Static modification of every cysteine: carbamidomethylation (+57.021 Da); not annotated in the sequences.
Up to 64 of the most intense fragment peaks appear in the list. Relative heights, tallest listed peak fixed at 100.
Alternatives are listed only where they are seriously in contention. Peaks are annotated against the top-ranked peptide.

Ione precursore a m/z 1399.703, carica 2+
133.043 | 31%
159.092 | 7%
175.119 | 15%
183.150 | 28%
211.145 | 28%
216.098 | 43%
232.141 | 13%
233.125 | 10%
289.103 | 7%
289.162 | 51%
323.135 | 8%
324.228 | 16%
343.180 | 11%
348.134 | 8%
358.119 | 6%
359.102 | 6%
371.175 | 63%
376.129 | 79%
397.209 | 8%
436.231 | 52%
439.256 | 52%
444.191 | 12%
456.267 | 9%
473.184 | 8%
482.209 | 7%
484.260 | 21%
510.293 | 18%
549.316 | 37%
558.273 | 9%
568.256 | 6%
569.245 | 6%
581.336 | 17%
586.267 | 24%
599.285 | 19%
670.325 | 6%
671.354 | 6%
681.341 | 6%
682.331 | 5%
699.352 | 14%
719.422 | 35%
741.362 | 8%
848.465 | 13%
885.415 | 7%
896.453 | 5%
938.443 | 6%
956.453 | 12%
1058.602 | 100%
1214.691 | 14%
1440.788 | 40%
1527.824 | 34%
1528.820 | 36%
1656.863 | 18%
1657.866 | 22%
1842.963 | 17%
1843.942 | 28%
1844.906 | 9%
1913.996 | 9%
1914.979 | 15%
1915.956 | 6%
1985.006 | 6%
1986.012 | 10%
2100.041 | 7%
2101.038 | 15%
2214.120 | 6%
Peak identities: 175.119 y(1) | 232.141 y(2) | 289.162 y(3) | 436.231 y(4) | 549.316 y(5) | 719.422 y(7) | 848.465 y(8) | 1058.602 y(10) | 1214.691 y(12) | 1440.788 y(14) | 1527.824 y(15) | 1656.863 y(16) | 1913.996 y(18) | 1985.006 y(19) | 2100.041 y(20) | 216.098 b(2) | 376.129 b(3) | 473.184 b(4) | 586.267 b(5) | 699.352 b(6) | 885.415 b(8) | 956.453 b(9) | 358.119 b(3)-H2O | 359.102 b(3)-NH3 | 568.256 b(5)-H2O | 569.245 b(5)-NH3 | 681.341 b(6)-H2O | 682.331 b(6)-NH3 | 938.443 b(9)-H2O | 348.134 a(3) | 558.273 a(5) | 671.354 a(6) | 183.150 int. PI-CO | 211.145 int. PI | 324.228 int. PII | 371.175 int. CPI | 397.209 int. PIEG | 439.256 int. PIID | 444.191 int. DAAW | 484.260 int. CPII | 510.293 int. PIIDA | 133.043 C(cam) immonium | 159.092 W immonium | 1528.820 y(15) isotope | 1657.866 y(16) isotope | 1986.012 y(19) isotope | 2101.038 y(20) isotope
Sequences that fit:
- SQCPIIDAAWESPEGVPIEGIIFGGR (confident, 99%)
Mods: only the fixed ones
Elemental formula: C125H192N32O39S
Share of listed intensity explained: 85%
Protein match: Phosphoenolpyruvate carboxykinase, cytosolic [GTP] (PCK1, P35558)

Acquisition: Source species: Homo sapiens. Protease used: trypsin. MS instrument: Q Exactive | fragmentation: HCD.